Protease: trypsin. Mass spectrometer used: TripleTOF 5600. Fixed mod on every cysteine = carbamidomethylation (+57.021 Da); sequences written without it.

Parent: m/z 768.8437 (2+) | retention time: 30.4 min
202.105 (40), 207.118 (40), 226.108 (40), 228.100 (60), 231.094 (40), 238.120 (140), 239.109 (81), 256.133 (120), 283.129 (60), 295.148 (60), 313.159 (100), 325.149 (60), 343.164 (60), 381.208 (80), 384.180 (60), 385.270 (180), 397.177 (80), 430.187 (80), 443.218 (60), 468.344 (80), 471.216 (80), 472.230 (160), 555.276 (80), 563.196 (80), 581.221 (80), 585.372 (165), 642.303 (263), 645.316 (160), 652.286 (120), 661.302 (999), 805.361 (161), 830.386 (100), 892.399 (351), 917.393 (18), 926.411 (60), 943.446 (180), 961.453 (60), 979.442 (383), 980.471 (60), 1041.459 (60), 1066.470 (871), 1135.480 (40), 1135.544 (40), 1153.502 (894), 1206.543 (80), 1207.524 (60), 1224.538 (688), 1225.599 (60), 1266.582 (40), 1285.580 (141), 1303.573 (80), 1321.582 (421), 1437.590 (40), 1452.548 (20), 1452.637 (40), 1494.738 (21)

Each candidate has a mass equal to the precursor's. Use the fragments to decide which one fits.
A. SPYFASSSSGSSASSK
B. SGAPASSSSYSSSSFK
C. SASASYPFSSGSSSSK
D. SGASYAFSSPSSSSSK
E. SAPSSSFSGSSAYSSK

B
Matching the b and y ions to the spectrum gives 0 for A, 12 for B, 0 for C, 2 for D and 5 for E.

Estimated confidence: high, 99%
Identified fragments:
* 381.21 = y3
* 555.28 = y5
* 642.30 = y6
* 805.36 = y7
* 892.40 = y8
* 979.44 = y9
* 1066.47 = y10
* 1153.50 = y11
* 1224.54 = y12
* 1321.58 = y13
* 661.30 = y13++
* 471.22 = b6
* 1135.48 = y11-H2O
* 1206.54 = y12-H2O
* 1207.52 = y12-NH3
* 1303.57 = y13-H2O
* 652.29 = y13-H2O++